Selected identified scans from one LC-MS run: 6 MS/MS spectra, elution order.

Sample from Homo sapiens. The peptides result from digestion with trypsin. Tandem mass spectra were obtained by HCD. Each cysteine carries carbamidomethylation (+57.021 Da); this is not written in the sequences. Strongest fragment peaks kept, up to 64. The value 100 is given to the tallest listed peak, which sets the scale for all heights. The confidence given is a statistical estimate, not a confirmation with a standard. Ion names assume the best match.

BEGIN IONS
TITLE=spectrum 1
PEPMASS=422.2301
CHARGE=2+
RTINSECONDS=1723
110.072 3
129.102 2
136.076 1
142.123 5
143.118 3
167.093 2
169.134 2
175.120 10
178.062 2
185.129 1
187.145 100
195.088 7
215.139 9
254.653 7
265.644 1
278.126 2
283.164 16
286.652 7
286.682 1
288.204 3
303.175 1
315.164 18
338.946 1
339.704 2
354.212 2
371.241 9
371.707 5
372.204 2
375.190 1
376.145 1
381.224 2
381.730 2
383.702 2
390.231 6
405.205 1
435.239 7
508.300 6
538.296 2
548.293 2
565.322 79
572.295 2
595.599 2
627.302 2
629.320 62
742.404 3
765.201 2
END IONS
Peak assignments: 175.12 y1, 288.20 y2, 435.24 y3, 572.30 y4, 286.65 y4++, 629.32 y5, 315.16 y5++, 742.40 y6, 371.71 y6++, 215.14 b2, 371.24 y3-CH4SO, 508.30 y4-CH4SO, 254.65 y4-CH4SO++, 565.32 y5-CH4SO, 283.16 y5-CH4SO++, 339.70 y6-CH4SO++, 187.15 a2, 390.23 p-CH4SO++, 167.09 GH-CO internal, 195.09 GH internal, 110.07 imm. H
Proposed peptide: TIGHM(+15.99)IR
Probability: 99%
Other possibilities: none
Modified residues: oxidation on M5
Chemical formula: C35H62N12O10S

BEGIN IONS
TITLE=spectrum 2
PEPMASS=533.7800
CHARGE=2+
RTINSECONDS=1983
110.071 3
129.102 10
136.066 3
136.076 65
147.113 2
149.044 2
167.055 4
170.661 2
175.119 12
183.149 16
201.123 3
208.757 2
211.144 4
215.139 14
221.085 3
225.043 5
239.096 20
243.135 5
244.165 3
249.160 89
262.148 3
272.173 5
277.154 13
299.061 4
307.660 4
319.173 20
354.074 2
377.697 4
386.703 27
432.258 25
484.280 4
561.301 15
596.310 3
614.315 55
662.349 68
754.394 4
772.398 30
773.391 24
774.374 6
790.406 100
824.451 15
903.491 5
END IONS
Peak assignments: 175.12 y1, 262.15 y2, 319.17 y3, 432.26 y4, 561.30 y5, 662.35 y6, 790.41 y7, 903.49 y8, 277.15 b2, 772.40 y7-H2O, 386.70 y7-H2O++, 249.16 a2, 215.14 EL-CO internal, 243.14 EL internal, 136.08 imm. Y
Proposed peptide: YIQTELGSR
Probability: 99%
Other possibilities: none
Modified residues: none
Chemical formula: C46H75N13O16

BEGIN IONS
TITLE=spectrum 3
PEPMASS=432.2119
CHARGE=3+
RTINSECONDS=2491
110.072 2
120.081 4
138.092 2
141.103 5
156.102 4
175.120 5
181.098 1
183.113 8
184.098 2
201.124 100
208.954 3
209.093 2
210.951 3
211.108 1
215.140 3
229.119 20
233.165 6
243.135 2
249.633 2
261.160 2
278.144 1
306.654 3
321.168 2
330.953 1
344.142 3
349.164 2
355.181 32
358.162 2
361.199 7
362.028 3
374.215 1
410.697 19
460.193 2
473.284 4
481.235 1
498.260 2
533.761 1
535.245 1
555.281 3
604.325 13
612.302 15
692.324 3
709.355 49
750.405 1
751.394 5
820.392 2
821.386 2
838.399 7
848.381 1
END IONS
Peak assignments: 175.12 y1, 361.20 y2, 498.26 y3, 249.63 y3++, 555.28 y4, 278.14 y4++, 612.30 y5, 306.65 y5++, 709.36 y6, 355.18 y6++, 838.40 y7, 533.76 y9++, 229.12 b2, 344.14 b3, 481.24 y3-NH3, 692.32 y6-NH3, 820.39 y7-H2O, 410.70 y7-H2O++, 211.11 b2-H2O, 201.12 a2, 215.14 IE-CO internal, 243.14 IE internal, 349.16 PGGH internal, 358.16 DIE internal, 535.25 PGGHW internal, 110.07 imm. H
Proposed peptide: DLDIEPGGHWR
Probability: 99%
Other possibilities: none
Modified residues: none
Chemical formula: C57H83N17O18

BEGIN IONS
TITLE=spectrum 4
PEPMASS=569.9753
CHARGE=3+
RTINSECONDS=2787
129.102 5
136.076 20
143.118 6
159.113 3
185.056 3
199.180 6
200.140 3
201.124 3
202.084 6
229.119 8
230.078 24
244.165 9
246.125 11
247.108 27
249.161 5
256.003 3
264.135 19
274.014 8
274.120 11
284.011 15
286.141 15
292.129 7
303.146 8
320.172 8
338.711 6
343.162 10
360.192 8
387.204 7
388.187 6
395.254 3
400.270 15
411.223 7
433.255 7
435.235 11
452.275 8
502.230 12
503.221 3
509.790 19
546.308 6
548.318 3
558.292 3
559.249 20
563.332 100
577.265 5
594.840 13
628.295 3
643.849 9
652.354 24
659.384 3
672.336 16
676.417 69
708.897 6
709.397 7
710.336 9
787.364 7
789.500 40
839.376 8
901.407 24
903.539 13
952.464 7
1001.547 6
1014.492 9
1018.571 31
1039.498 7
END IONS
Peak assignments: 244.17 y2, 400.27 y3, 563.33 y4, 676.42 y5, 338.71 y5++, 789.50 y6, 395.25 y6++, 903.54 y7, 452.28 y7++, 1018.57 y8, 509.79 y8++, 594.84 y10++, 652.35 y11++, 708.90 y12++, 292.13 b2, 577.27 b5, 129.10 y1-H2O, 546.31 y4-NH3, 659.38 y5-NH3, 1001.55 y8-NH3, 643.85 y11-NH3++, 274.12 b2-H2O, 387.20 b3-H2O, 388.19 b3-NH3, 502.23 b4-H2O, 503.22 b4-NH3, 559.25 b5-H2O, 672.34 b6-H2O, 787.36 b7-H2O, 901.41 b8-H2O, 1014.49 b9-H2O, 264.14 a2, 201.12 ID-CO internal, 202.08 N(+0.98)N-CO internal, 229.12 ID internal, 230.08 N(+0.98)N internal, 286.14 IDG internal, 320.17 YR internal, 343.16 LN(+0.98)N internal, 433.26 IYR internal, 136.08 imm. Y, 709.40 y12++ M+1
Proposed peptide: QYIDGLN(+0.98)NLIYRPK
Probability: 98%
Other possibilities: none
Modified residues: deamidation on N7
Chemical formula: C78H122N20O23

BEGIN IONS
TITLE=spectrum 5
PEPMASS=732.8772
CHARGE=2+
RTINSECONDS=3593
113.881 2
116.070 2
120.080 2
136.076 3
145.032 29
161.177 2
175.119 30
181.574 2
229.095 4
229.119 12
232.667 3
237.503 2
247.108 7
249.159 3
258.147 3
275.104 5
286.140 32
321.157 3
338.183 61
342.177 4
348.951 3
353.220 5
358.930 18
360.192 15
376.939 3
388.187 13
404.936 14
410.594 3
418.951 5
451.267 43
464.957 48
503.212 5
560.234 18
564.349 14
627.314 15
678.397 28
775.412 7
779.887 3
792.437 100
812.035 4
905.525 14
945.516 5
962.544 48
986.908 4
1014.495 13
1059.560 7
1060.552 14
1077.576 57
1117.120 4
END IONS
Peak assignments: 175.12 y1, 338.18 y2, 451.27 y3, 564.35 y4, 678.40 y5, 792.44 y6, 905.53 y7, 962.54 y8, 1077.58 y9, 275.10 b2, 388.19 b3, 503.21 b4, 560.23 b5, 1014.50 b9, 321.16 y2-NH3, 775.41 y6-NH3, 945.52 y8-NH3, 1059.56 y9-H2O, 1060.55 y9-NH3, 247.11 a2, 360.19 a3, 229.10 NN internal, 229.12 ID internal, 286.14 IDG internal, 342.18 LNN internal, 136.08 imm. Y
Proposed peptide: (-17.03)-QYIDGLNNLIYR
Probability: 99%
Other possibilities: none
Modified residues: cyclisation to pyroglutamate on the N-terminus
Chemical formula: C67H101N17O20

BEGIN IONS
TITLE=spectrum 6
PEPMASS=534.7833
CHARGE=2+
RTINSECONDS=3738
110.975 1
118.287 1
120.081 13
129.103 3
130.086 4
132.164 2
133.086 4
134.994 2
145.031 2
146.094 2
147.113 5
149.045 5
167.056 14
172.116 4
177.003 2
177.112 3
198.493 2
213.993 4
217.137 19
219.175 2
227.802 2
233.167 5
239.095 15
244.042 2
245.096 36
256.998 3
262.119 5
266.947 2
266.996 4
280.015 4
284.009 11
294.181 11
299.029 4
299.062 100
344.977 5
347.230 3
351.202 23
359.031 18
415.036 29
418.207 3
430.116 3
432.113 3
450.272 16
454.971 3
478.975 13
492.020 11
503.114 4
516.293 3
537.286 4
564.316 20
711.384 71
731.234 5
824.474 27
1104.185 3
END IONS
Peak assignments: 147.11 y1, 294.18 y2, 351.20 y3, 450.27 y4, 564.32 y5, 711.38 y6, 824.47 y7, 245.10 b2, 129.10 y1-H2O, 130.09 y1-NH3, 262.12 FN internal, 418.21 FNVG internal, 120.08 imm. F
Proposed peptide: (+42.01)-AMLFNVGFK
Probability: 99%
Other possibilities: none
Modified residues: acetylation on the N-terminus
Chemical formula: C51H77N11O12S